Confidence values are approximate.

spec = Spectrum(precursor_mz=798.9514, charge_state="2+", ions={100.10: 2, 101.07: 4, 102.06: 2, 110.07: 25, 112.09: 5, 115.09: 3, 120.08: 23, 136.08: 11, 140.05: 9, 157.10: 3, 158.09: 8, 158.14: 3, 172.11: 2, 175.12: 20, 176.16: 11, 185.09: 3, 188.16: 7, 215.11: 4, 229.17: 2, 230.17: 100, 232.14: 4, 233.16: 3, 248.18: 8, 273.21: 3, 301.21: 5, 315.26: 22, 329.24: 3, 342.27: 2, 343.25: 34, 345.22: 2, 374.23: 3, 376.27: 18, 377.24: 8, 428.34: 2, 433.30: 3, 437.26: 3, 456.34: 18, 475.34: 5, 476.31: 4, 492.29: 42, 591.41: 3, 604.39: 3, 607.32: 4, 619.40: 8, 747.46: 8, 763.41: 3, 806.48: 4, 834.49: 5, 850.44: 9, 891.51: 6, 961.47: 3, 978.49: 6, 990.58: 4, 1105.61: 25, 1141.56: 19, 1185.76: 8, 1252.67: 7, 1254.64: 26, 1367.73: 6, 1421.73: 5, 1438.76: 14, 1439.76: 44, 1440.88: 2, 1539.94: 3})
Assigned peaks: y1 175.12, y2 232.14, y3 345.22, y4 492.29, y5 607.32, y7 763.41, y8 850.44, y9 978.49, y10 1141.56, y11 1254.64, b1 343.25, b2 456.34, b3 619.40, b4 747.46, b5 834.49, b6 891.51, b7 990.58, b8 1105.61, b9 1252.67, y1-NH3 158.09, y2-NH3 215.11, y9-NH3 961.47, a1 315.26, a2 428.34, a3 591.41, internal GV 157.10, imm. Q 101.07, imm. R-NH3 112.09, imm. F 120.08, imm. Y 136.08, tag ion 230.17
Likeliest peptide: [+229.1629]-ILYQSGVDFLGR [confident]
PTMs: a TMT 6/10/11-plex tag on the N-terminus | Elemental formula: C71[13C]4H118N17[15N]O20 | Calculated monoisotopic mass: 1595.8874 Da | Precursor error: +0.5 ppm | Bonds covered: 11 of 11 | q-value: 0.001 | Stretches of unproven order: none

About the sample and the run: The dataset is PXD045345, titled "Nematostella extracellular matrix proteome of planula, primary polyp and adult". This sample is of Nematostella vectensis origin. Cleavage enzyme: trypsin. Acquired on Q Exactive.